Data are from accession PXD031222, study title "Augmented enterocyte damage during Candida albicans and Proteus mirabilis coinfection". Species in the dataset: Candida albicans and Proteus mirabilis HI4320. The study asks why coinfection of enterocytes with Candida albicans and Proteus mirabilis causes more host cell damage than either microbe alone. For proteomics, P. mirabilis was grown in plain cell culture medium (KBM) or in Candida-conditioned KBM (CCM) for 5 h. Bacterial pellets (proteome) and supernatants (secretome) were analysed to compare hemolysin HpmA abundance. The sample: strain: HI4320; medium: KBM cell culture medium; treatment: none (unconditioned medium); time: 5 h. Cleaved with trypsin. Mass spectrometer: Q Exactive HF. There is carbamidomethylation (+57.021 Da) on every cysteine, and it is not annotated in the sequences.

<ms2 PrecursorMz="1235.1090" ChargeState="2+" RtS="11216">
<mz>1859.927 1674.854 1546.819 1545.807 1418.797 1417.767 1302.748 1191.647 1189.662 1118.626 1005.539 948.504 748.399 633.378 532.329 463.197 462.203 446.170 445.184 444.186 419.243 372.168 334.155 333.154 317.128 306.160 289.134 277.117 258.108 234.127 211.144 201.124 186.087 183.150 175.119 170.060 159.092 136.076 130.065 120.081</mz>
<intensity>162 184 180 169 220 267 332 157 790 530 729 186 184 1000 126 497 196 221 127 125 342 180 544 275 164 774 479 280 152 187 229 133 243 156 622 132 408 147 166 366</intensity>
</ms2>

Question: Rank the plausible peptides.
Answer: WFEFGQEQDIALGSLDTILMR (0.99)

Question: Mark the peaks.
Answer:
y1	175.12
y2	306.16
y3	419.24
y4	532.33
y5	633.38
y6	748.40
y8	948.50
y9	1005.54
y10	1118.63
y11	1189.66
y12	1302.75
y13	1417.77
y14	1545.81
y15	1674.85
y17	1859.93
b2	334.16
b3	463.20
y2-NH3	289.13
b3-H2O	445.18
internal-GQ	186.09
internal-SL	201.12
internal-QE	258.11
internal-FE	277.12
internal-FGQ	333.15
imm(F)	120.08
imm(W)	159.09
y14 isotope	1546.82

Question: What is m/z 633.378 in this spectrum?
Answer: At m/z 633.378: y5, corresponding to the last 5 residues (TILMR), charge 1+.

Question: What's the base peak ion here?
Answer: Identity of m/z 633.378: y5 - the last 5 residues (TILMR), charge 1+.

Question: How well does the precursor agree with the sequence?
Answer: Theoretical m/z = 1235.1096, thus error = -0.5 ppm.